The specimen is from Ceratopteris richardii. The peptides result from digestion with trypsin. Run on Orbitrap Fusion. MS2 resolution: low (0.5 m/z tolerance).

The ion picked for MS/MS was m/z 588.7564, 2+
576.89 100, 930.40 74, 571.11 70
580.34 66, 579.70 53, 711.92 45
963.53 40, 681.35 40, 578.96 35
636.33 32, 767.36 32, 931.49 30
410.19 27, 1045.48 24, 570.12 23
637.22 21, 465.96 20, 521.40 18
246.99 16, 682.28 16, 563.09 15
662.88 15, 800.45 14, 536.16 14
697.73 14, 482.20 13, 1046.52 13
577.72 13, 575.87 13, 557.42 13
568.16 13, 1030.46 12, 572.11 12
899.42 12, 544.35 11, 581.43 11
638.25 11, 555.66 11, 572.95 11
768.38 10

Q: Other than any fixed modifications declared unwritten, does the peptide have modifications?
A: No modification to report.

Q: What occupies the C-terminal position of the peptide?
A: Lysine (K)

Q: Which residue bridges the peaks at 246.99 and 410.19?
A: Observed 163.20, residue mass 163.06, matched to tyrosine (Y).

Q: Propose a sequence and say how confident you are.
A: MDYMDFVQK
Estimated confidence: confident, 99%

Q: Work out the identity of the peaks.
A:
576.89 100 [unassigned], 930.40 74 [y7], 571.11 70 [unassigned]
580.34 66 [unassigned], 579.70 53 [precursor-H2O²⁺], 711.92 45 [unassigned]
963.53 40 [unassigned], 681.35 40 [unassigned], 578.96 35 [unassigned]
636.33 32 [y5], 767.36 32 [y6], 931.49 30 [y7+i]
410.19 27 [b3], 1045.48 24 [y8], 570.12 23 [unassigned]
637.22 21 [unassigned], 465.96 20 [y7²⁺], 521.40 18 [y4]
246.99 16 [b2], 682.28 16 [unassigned], 563.09 15 [unassigned]
662.88 15 [unassigned], 800.45 14 [unassigned], 536.16 14 [unassigned]
697.73 14 [unassigned], 482.20 13 [unassigned], 1046.52 13 [y8+i]
577.72 13 [unassigned], 575.87 13 [unassigned], 557.42 13 [unassigned]
568.16 13 [unassigned], 1030.46 12 [b8], 572.11 12 [unassigned]
899.42 12 [unassigned], 544.35 11 [unassigned], 581.43 11 [unassigned]
638.25 11 [unassigned], 555.66 11 [unassigned], 572.95 11 [unassigned]
768.38 10 [y6+i]